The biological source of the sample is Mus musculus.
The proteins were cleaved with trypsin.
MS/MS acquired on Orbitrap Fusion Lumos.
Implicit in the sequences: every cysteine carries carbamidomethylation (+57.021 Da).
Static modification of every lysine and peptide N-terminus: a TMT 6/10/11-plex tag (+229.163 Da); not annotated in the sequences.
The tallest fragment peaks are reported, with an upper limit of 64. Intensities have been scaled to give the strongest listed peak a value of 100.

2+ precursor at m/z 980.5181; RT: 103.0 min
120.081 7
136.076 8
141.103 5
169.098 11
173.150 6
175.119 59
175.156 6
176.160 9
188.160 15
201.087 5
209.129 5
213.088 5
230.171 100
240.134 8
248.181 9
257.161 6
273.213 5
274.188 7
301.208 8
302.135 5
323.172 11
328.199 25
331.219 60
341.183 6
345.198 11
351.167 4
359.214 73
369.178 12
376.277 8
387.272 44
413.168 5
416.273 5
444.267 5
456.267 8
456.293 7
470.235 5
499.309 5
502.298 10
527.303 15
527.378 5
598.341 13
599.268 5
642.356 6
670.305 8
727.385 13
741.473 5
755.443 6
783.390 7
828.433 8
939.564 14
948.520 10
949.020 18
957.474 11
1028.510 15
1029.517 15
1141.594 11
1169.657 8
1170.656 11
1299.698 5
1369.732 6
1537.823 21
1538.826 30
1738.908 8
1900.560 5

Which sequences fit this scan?
EPAAETEALLGM(ox)DLVR (0.99)

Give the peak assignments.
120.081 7 unknown
136.076 8 unknown
141.103 5 PA-CO internal
169.098 11 PA internal
173.150 6 unknown
175.119 59 y1
175.156 6 unknown
176.160 9 unknown
188.160 15 unknown
201.087 5 AE internal
209.129 5 unknown
213.088 5 unknown
230.171 100 intact tag
240.134 8 PAA internal
248.181 9 unknown
257.161 6 y2-NH3
273.213 5 unknown
274.188 7 y2
301.208 8 unknown
302.135 5 AET internal
323.172 11 unknown
328.199 25 unknown
331.219 60 a1
341.183 6 unknown
345.198 11 unknown
351.167 4 unknown
359.214 73 b1
369.178 12 PAAE internal
376.277 8 unknown
387.272 44 y3
413.168 5 unknown
416.273 5 unknown
444.267 5 unknown
456.267 8 b2
456.293 7 unknown
470.235 5 unknown
499.309 5 a3
502.298 10 y4
527.303 15 b3
527.378 5 unknown
598.341 13 b4
599.268 5 PAAETE internal
642.356 6 y6-CH4SO
670.305 8 unknown
727.385 13 b5
741.473 5 unknown
755.443 6 y7-CH4SO
783.390 7 unknown
828.433 8 b6
939.564 14 y9-CH4SO
948.520 10 parent-CH4SO^2
949.020 18 parent-CH4SO^2 iso1
957.474 11 b7
1028.510 15 b8
1029.517 15 b8 iso1
1141.594 11 b9
1169.657 8 y11-CH4SO
1170.656 11 y11-CH4SO iso1
1299.698 5 unknown
1369.732 6 y13-CH4SO
1537.823 21 y15-CH4SO
1538.826 30 y15-CH4SO iso1
1738.908 8 unknown
1900.560 5 unknown

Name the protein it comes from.
Secernin-1 (Scrn1, Q9CZC8), residues 99 to 114.

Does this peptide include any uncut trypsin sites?
No missed cleavages.